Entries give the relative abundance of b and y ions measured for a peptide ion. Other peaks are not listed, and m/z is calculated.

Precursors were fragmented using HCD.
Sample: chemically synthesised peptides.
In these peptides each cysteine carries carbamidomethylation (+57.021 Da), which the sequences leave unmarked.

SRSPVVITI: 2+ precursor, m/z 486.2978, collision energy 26
{132.102, 17%} [y1+]
{233.150, 70%} [y2+]
{244.140, 2%} [b2+]
{264.150, 1%} [b5++]
{313.685, 8%} [b6++]
{331.172, 1%} [b3+]
{346.234, 4%} [y3+]
{370.227, 10%} [b7++]
{420.751, 29%} [b8++]
{527.294, 14%} [b5+]
{626.362, 78%} [b6+]
{739.446, 100%} [b7+]
{840.494, 26%} [b8+]

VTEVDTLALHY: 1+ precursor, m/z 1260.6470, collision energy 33
{201.123, 2%} [b2+]
{319.140, 100%} [y2+]
{330.166, 17%} [b3+]
{429.234, 11%} [b4+]
{432.224, 35%} [y3+]
{503.261, 35%} [y4+]
{544.261, 8%} [b5+]
{616.345, 11%} [y5+]
{645.309, 16%} [b6+]
{717.393, 20%} [y6+]
{758.393, 18%} [b7+]
{829.430, 33%} [b8+]
{832.420, 9%} [y7+]
{931.488, 6%} [y8+]
{942.514, 10%} [b9+]
{1079.573, 26%} [b10+]

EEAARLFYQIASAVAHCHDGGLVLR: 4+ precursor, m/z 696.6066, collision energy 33
{175.119, 16%} [y1+]
{259.092, 10%} [b2+]
{288.203, 6%} [y2+]
{468.910, 5%} [y13+++]
{490.745, 4%} [b8++]
{513.761, 11%} [y9++]
{554.775, 12%} [b9++]
{582.291, 31%} [y10++]
{614.398, 23%} [y6+]
{617.809, 38%} [y11++]
{667.343, 19%} [y12++]
{670.352, 12%} [b6+]
{702.862, 24%} [y13++]
{729.425, 14%} [y7+]
{746.378, 87%} [y14++]
{781.896, 100%} [y15++]
{817.420, 20%} [b7+]
{818.766, 8%} [y22+++]
{838.438, 39%} [y16++]
{842.445, 21%} [y23+++]
{866.484, 17%} [y8+]
{902.468, 9%} [y17++]
{980.484, 21%} [b8+]
{1026.515, 22%} [y9+]
{1108.542, 30%} [b9+]
{1163.574, 13%} [y10+]
{1234.611, 7%} [y11+]

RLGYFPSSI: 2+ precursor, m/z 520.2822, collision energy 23
{132.102, 20%} [y1+]
{219.134, 42%} [y2+]
{270.192, 1%} [b2+]
{306.166, 1%} [y3+]
{319.176, 2%} [b5++]
{327.214, 1%} [b3+]
{367.703, 7%} [b6++]
{403.219, 45%} [y4+]
{411.219, 4%} [b7++]
{454.735, 2%} [b8++]
{490.277, 14%} [b4+]
{550.287, 7%} [y5+]
{637.346, 100%} [b5+]
{734.398, 1%} [b6+]
{770.372, 1%} [y7+]
{821.430, 44%} [b7+]
{908.462, 34%} [b8+]

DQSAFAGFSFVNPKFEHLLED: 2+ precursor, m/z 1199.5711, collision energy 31
{244.093, 93%} [b2+]
{331.125, 56%} [b3+]
{376.171, 7%} [y3+]
{402.162, 56%} [b4+]
{549.230, 45%} [b5+]
{620.267, 29%} [b6+]
{626.314, 38%} [y5+]
{677.289, 19%} [b7+]
{755.357, 11%} [y6+]
{824.357, 19%} [b8+]
{889.941, 15%} [y15++]
{902.425, 15%} [y7+]
{925.460, 10%} [y16++]
{955.447, 27%} [b17++]
{998.994, 13%} [y17++]
{1011.989, 16%} [b18++]
{1030.520, 12%} [y8+]
{1034.512, 8%} [y18++]
{1068.531, 16%} [b19++]
{1127.573, 100%} [y9+]
{1133.052, 10%} [b20++]
{1157.526, 8%} [b11+]
{1241.616, 43%} [y10+]
{1340.684, 14%} [y11+]
{1487.753, 10%} [y12+]
{1574.785, 11%} [y13+]

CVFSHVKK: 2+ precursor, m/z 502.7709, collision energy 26
{147.113, 26%} [y1+]
{260.106, 37%} [b2+]
{275.208, 15%} [y2+]
{373.221, 4%} [y6++]
{374.276, 6%} [y3+]
{407.175, 5%} [b3+]
{422.756, 5%} [y7++]
{429.718, 4%} [b7++]
{511.335, 8%} [y4+]
{598.367, 20%} [y5+]
{631.266, 8%} [b5+]
{730.334, 17%} [b6+]
{745.436, 100%} [y6+]
{844.504, 6%} [y7+]
{858.429, 14%} [b7+]

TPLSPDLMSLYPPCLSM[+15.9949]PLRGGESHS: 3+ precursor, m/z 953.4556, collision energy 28
{199.108, 14%} [b2+]
{243.109, 6%} [y2+]
{312.192, 17%} [b3+]
{330.141, 6%} [y3+]
{399.224, 32%} [b4+]
{470.236, 2%} [y9++]
{587.269, 3%} [y11++]
{611.304, 5%} [b6+]
{724.388, 5%} [b7+]
{729.327, 3%} [y7+]
{772.353, 8%} [y14++]
{820.880, 100%} [y15++]
{842.411, 4%} [y8+]
{855.428, 5%} [b8+]
{902.411, 12%} [y16++]
{939.464, 13%} [y9+]
{942.460, 5%} [b9+]
{1002.469, 12%} [y18++]
{1055.544, 6%} [b10+]
{1067.990, 7%} [y19++]
{1086.500, 3%} [y10+]
{1124.532, 6%} [y20++]
{1143.570, 2%} [b20++]
{1173.532, 6%} [y11+]
{1200.592, 8%} [b22++]
{1218.608, 7%} [b11+]
{1230.571, 13%} [y22++]
{1274.087, 5%} [y23++]
{1286.616, 4%} [y12+]
{1308.629, 2%} [b24++]
{1315.660, 4%} [b12+]
{1330.630, 3%} [y24++]
{1543.699, 6%} [y14+]
{1640.752, 16%} [y15+]